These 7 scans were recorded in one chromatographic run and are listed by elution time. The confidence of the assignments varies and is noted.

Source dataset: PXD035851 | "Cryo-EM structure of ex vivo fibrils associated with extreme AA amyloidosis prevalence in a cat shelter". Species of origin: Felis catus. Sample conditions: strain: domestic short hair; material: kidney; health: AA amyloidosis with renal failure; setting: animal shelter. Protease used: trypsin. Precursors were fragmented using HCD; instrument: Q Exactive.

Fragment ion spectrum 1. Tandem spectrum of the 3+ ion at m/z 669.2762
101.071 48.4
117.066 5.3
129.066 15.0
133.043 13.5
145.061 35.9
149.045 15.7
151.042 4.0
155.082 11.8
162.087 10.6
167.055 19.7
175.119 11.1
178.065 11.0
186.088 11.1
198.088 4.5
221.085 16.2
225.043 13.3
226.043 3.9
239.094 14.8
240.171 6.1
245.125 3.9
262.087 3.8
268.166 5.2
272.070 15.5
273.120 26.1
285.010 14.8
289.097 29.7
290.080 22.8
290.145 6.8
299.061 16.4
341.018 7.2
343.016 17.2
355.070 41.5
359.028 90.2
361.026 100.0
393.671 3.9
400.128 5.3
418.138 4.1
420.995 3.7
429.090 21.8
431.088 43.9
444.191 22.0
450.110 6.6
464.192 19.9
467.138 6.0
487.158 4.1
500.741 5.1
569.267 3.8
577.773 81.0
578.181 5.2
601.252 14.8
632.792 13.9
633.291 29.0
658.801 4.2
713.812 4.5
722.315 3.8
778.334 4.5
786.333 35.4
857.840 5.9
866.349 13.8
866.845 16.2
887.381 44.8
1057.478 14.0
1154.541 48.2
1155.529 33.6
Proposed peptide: SGQC[Carbamidomethyl]EC[Carbamidomethyl]QPGITGQHC[Carbamidomethyl]ER selected as M+2
Confidence: good, 95%
Fragment matches: 577.773 = y_10(2+) | 101.071 = imm Q | 1154.541 = y_10 | 887.381 = y_7 | 145.061 = b_2 | 786.333 = y_6 | 633.291 = y_11-NH3(2+) | 273.120 = b_3 | 444.191 = y_7(2+) | 464.192 = y_3 | 866.845 = y_14(2+) iso1 | 601.252 = y_4 | 1057.478 = y_9 | 632.792 = y_11-H2O(2+) | 866.349 = y_14(2+) | 133.043 = imm C(cam) | 175.119 = y_1 | 450.110 = int C[Carbamidomethyl]EC[Carbamidomethyl] | 857.840 = y_14-NH3(2+) | 117.066 = a_2 | 400.128 = int QC[Carbamidomethyl]E-H2O | 268.166 = int PGI | 500.741 = y_8(2+) | 418.138 = int QC[Carbamidomethyl]E | 393.671 = y_6(2+) | 245.125 = a_3 | 569.267 = y_10-NH3(2+)

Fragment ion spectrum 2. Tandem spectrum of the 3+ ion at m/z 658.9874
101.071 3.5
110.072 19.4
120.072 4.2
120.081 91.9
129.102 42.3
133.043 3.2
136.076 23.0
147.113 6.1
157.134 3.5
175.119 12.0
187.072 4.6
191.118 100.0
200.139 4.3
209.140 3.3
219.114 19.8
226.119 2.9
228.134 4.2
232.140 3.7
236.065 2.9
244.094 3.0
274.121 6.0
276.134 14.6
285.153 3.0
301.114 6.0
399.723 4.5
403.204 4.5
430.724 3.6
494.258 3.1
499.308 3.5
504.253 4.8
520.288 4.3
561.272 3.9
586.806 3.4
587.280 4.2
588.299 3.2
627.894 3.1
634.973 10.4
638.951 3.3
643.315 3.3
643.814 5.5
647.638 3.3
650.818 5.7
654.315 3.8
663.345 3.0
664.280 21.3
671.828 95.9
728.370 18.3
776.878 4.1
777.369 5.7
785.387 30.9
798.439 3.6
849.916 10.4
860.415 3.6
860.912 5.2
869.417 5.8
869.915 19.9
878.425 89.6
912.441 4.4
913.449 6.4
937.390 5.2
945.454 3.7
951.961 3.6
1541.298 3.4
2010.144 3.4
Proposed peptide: AFGENIGYSEKDRFQGR selected as M+1
Confidence: firm, 99%
Fragment matches: 191.118 = a_2 | 671.828 = y_11(2+) | 120.081 = imm F | 878.425 = y_15(2+) | 785.387 = y_13(2+) | 136.076 = imm Y | 869.915 = y_15-NH3(2+) | 219.114 = b_2 | 728.370 = y_12(2+) | 276.134 = b_3 | 175.119 = y_1 | 634.973 = y_16(3+) | 849.916 = y_14(2+) | 301.114 = int GEN | 869.417 = y_15-H2O(2+) | 643.814 = y_10(2+) iso1 | 187.072 = int GE | 200.139 = int NI-CO | 228.134 = int NI | 776.878 = y_13-NH3(2+) | 232.140 = y_2 | 951.961 = y_16(2+) | 101.071 = imm Q | 643.315 = y_10(2+) | 285.153 = int NIG | 244.094 = int EN

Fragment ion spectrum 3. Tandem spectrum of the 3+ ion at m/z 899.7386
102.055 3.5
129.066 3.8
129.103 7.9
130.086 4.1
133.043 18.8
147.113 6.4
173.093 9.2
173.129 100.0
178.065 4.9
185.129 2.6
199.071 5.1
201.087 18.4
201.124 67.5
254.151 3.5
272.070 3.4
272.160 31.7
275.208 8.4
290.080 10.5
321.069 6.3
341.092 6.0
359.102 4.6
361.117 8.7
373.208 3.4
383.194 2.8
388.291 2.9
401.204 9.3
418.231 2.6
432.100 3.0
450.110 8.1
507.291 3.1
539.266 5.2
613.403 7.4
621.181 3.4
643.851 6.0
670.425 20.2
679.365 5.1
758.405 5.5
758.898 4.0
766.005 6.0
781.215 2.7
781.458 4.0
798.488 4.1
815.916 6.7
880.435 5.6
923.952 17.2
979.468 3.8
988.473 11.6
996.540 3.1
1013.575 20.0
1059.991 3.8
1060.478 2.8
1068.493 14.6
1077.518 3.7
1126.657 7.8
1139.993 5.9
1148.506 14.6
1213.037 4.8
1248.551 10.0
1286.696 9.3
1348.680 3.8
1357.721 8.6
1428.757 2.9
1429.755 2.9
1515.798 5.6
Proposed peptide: SLAEC[Carbamidomethyl]C[Carbamidomethyl]ESEDSAAC[Carbamidomethyl]INTQGPQLKK selected as M+1
Confidence: firm, 99%
Fragment matches: 173.129 = a_2 | 201.124 = b_2 | 272.160 = b_3 | 670.425 = y_6 | 1013.575 = y_9 | 133.043 = imm C(cam) | 201.087 = int AE | 923.952 = y_17(2+) | 1068.493 = y_19(2+) | 1148.506 = y_20(2+) | 988.473 = y_18(2+) | 290.080 = int EC[Carbamidomethyl] | 1248.551 = y_22(2+) | 1286.696 = y_11 | 401.204 = b_4 | 173.093 = int AE-CO | 361.117 = int AEC[Carbamidomethyl] | 1357.721 = y_12 | 275.208 = y_2 | 450.110 = int EC[Carbamidomethyl]C[Carbamidomethyl] | 129.103 = y_1-H2O | 1126.657 = y_10 | 613.403 = y_5 | 815.916 = y_15(2+) | 147.113 = y_1 | 321.069 = int C[Carbamidomethyl]C[Carbamidomethyl] | 643.851 = y_11(2+) | 1139.993 = y_20-NH3(2+) | 1515.798 = y_14 | 880.435 = y_16(2+) | 758.405 = y_14(2+) | 679.365 = y_12(2+) | 1213.037 = y_21(2+) | 798.488 = y_7 | 130.086 = y_1-NH3 | 781.458 = y_7-NH3 | 979.468 = y_18-H2O(2+) | 254.151 = b_3-H2O | 102.055 = imm E | 272.070 = int EC[Carbamidomethyl]-H2O | 373.208 = a_4 | 507.291 = y_9(2+) | 996.540 = y_9-NH3 | 432.100 = int EC[Carbamidomethyl]C[Carbamidomethyl]-H2O | 1429.755 = y_13 iso1 | 388.291 = y_3 | 1428.757 = y_13 | 383.194 = b_4-H2O | 185.129 = int LA

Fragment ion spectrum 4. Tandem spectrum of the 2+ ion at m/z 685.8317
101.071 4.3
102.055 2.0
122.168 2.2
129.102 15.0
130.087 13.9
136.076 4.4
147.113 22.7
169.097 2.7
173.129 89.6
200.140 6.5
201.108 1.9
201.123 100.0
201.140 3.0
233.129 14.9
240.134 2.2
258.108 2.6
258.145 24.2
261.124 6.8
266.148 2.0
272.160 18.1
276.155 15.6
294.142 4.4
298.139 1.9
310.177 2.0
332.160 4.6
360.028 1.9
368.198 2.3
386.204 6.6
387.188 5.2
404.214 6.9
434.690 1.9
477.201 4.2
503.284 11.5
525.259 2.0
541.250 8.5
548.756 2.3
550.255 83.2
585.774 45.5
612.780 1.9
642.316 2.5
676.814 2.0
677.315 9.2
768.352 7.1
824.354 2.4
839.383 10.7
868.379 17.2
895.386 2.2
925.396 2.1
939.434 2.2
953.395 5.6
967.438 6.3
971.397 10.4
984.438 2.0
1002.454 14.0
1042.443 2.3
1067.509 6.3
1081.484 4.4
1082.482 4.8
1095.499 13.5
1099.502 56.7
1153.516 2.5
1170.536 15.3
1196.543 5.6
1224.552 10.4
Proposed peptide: SLAPYAQDVQEK and a sodium ion in place of a proton (+21.982 Da), position not fixed by the fragments
Confidence: good, 90%
Fragment matches: 201.123 = b_2 | 173.129 = a_2 | 550.255 = y_9(2+) | 1099.502 = y_9 | 585.774 = y_10(2+) | 258.145 = y_2-H2O | 147.113 = y_1 | 272.160 = b_3 | 868.379 = b_8 | 276.155 = y_2 | 1170.536 = y_10 | 129.102 = y_1-H2O | 233.129 = int PY-CO | 1002.454 = y_8 | 130.087 = y_1-NH3 | 1095.499 = b_10 | 503.284 = y_4 | 839.383 = y_7 | 1224.552 = b_11 | 677.315 = parent-NH3(2+) | 541.250 = y_9-H2O(2+) | 768.352 = y_6 | 404.214 = y_3 | 261.124 = int PY | 386.204 = y_3-H2O | 1067.509 = a_10 | 387.188 = y_3-NH3 | 1082.482 = y_9-NH3 | 332.160 = int APY | 136.076 = imm Y | 1081.484 = y_9-H2O | 101.071 = imm Q | 169.097 = int AP | 258.108 = int QE | 1153.516 = y_10-NH3 | 642.316 = y_11(2+) | 102.055 = imm E | 984.438 = y_8-H2O

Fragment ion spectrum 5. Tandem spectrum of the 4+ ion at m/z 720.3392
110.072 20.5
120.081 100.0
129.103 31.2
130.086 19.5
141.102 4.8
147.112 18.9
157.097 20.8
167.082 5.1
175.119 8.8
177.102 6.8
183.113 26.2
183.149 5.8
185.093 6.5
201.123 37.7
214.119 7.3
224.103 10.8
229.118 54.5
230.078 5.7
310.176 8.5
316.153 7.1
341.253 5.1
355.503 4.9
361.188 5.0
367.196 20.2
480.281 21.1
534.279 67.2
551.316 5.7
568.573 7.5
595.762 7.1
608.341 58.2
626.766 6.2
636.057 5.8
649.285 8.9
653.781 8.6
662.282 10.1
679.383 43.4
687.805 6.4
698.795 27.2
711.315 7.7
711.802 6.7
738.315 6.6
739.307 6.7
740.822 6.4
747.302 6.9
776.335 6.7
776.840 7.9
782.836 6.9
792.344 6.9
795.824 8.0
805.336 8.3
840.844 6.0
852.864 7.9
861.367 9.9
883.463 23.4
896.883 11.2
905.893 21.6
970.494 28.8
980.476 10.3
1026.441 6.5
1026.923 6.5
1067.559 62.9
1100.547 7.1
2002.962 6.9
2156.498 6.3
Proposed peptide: IDSDGGVSTN[Deamidated]HTSHAASTAPSGFAGAIGYK selected as M+1
Confidence: good, 90%
Fragment matches: 120.081 = imm F | 534.279 = y_11(2+) | 1067.559 = y_11 | 608.341 = y_6 | 229.118 = b_2 | 679.383 = y_7 | 201.123 = a_2 | 129.103 = y_1-H2O | 970.494 = y_10 | 883.463 = y_9 | 905.893 = b_19(2+) | 480.281 = y_4 | 157.097 = int GV | 110.072 = imm H | 367.196 = y_3 | 130.086 = y_1-NH3 | 147.112 = y_1 | 896.883 = b_19-H2O(2+) | 861.367 = b_18-H2O(2+) | 310.176 = y_2 | 776.840 = b_16(2+) iso1 | 214.119 = int GGV | 316.153 = b_3 | 776.335 = b_16(2+) | 185.093 = int PS | 1026.441 = b_22(2+) | 740.822 = b_15(2+) | 551.316 = y_5 | 230.078 = int DGG | 167.082 = int PS-H2O

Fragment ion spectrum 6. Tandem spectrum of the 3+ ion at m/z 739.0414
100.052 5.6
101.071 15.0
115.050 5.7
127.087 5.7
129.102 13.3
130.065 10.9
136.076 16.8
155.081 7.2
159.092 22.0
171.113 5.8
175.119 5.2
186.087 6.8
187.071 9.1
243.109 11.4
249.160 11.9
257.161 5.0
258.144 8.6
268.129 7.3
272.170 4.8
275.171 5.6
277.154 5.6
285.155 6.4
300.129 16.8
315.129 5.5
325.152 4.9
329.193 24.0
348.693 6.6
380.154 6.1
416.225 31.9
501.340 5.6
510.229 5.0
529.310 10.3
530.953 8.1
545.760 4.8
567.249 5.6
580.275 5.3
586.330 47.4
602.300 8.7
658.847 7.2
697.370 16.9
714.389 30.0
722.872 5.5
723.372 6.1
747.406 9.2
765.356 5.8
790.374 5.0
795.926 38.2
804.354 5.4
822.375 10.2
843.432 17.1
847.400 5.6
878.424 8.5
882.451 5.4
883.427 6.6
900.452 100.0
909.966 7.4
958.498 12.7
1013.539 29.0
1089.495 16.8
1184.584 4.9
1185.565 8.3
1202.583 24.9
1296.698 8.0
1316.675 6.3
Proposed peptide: GGQGPP[Oxidation]GPTGPP[Oxidation]GLIGEQGISGPR
Confidence: fair, 70%
Fragment matches: 900.452 = y_9 | 586.330 = y_6 | 416.225 = y_4 | 714.389 = y_7 | 1013.539 = y_10 | 1202.583 = b_14 | 329.193 = y_3 | 843.432 = y_8 | 697.370 = y_14(2+) | 1089.495 = b_13 | 300.129 = b_4 | 101.071 = imm Q | 958.498 = y_20(2+) | 243.109 = b_3 | 529.310 = y_5 | 822.375 = b_10 | 187.071 = int GE | 258.144 = int GIS | 1185.565 = b_14-NH3 | 1296.698 = y_13 | 909.966 = y_19(2+) | 268.129 = int GPP[Oxidation] | 155.081 = int GP | 186.087 = int GQ | 883.427 = y_9-NH3 | 348.693 = y_7-H2O(2+) | 285.155 = y_6-NH3(2+) | 380.154 = b_5-NH3 | 765.356 = b_9 | 171.113 = int GL | 127.087 = int GP-CO | 115.050 = b_2 | 567.249 = b_7 | 315.129 = int GEQ | 804.354 = b_10-H2O | 882.451 = y_9-H2O | 175.119 = y_1 | 510.229 = b_6 | 325.152 = int GPP[Oxidation]G | 1184.584 = b_14-H2O | 272.170 = y_2

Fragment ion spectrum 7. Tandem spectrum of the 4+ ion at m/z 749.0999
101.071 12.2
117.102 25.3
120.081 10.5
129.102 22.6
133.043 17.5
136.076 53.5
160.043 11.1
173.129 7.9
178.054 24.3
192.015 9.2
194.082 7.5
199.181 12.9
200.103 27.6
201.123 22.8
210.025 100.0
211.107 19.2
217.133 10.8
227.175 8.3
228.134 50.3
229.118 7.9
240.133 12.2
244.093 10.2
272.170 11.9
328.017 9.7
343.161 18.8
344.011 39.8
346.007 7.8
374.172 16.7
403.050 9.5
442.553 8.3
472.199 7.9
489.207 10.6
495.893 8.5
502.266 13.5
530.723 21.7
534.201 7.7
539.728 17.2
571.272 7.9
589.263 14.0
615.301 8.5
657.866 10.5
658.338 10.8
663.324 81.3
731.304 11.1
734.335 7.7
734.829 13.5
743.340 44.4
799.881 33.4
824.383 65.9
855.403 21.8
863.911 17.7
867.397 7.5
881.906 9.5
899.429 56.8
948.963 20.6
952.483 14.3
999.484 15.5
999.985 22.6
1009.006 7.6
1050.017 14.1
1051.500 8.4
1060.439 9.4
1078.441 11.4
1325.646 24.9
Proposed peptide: VQDLDC[Carbamidomethyl]YTTVAQLC[Carbamidomethyl]PFEKPGTHC[Carbamidomethyl]PR selected as M+1
Confidence: firm, 99%
Fragment matches: 663.324 = y_11(2+) | 824.383 = y_7 | 899.429 = y_15(2+) | 136.076 = imm Y | 228.134 = b_2 | 743.340 = y_12(2+) | 799.881 = y_13(2+) | 200.103 = int AQ | 1325.646 = y_11 | 201.123 = int TV | 999.985 = y_17(2+) iso1 | 855.403 = y_14-NH3(2+) | 948.963 = y_16(2+) | 211.107 = b_2-NH3 | 343.161 = b_3 | 863.911 = y_14(2+) | 133.043 = imm C(cam) | 374.172 = int PFE | 999.484 = y_17(2+) | 952.483 = y_8 | 1050.017 = y_18(2+) | 734.829 = y_12-NH3(2+) | 502.266 = int PFEK | 101.071 = imm Q | 272.170 = y_2 | 1078.441 = b_9-H2O | 731.304 = b_6 | 120.081 = imm F | 244.093 = int QD | 495.893 = y_12(3+) | 442.553 = y_11(3+) | 229.118 = int DL | 571.272 = b_5 | 173.129 = int TV-CO | 534.201 = int C[Carbamidomethyl]PFE | 734.335 = y_12-H2O(2+)